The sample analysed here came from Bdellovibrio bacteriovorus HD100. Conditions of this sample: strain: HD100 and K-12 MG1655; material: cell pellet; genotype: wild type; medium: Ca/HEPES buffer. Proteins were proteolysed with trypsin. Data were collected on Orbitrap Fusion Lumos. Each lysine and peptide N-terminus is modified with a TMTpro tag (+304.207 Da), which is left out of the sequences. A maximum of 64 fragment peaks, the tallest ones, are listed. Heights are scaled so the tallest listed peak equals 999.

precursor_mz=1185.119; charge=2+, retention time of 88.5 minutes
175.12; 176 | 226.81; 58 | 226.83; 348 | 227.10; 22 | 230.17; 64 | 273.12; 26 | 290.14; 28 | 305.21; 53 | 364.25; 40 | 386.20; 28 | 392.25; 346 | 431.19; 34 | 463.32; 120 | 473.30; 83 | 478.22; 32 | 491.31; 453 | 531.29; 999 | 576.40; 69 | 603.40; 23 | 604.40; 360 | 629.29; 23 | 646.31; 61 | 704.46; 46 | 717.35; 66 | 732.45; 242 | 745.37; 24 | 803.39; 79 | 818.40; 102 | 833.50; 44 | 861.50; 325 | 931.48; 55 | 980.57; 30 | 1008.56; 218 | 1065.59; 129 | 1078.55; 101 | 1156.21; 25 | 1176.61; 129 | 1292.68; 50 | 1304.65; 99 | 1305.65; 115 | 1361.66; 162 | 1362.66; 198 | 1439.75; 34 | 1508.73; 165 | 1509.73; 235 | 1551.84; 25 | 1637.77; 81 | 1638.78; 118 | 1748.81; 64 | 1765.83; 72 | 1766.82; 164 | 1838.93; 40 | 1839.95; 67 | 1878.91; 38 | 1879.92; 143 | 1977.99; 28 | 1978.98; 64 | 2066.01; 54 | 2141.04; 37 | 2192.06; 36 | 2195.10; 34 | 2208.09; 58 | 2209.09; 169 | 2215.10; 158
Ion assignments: 175.12: y1, 227.10: int(PE), 273.12: y2-NH3, 290.14: y2, 305.21: intact tag, 364.25: a1, 386.20: y3-NH3, 392.25: b1, 431.19: int(EFGP), 463.32: a2, 473.30: b2-H2O, 491.31: b2, 531.29: y5, 576.40: a3, 604.40: b3, 629.29: y6-NH3, 646.31: y6, 704.46: a4, 717.35: y7, 732.45: b4, 818.40: y8, 833.50: a5, 861.50: b5, 931.48: y9, 980.57: a6, 1008.56: b6, 1065.59: b7, 1078.55: y10, 1304.65: y12, 1305.65: y12 M+1, 1361.66: y13, 1362.66: y13 M+1, 1508.73: y14, 1509.73: y14 M+1, 1551.84: b11, 1637.77: y15, 1638.78: y15 M+1, 1748.81: y16-NH3, 1765.83: y16, 1838.93: b14, 1839.95: b14 M+1, 1878.91: y17, 1977.99: y18, 1978.98: y18 M+1, 2195.10: b18
Leading candidate: SVIQEFGPEFLTADGALDR, probability 99%
Calculated monoisotopic mass: 2368.2235 Da; Matched intensity: 78%; Bonds covered: 15 of 18; From protein: Dephospho-CoA kinase (coaE, Q6MIK8); Location: 48-66; Taxon: Bdellovibrio bacteriovorus; Order taken from the database: P8-E9, G15-L17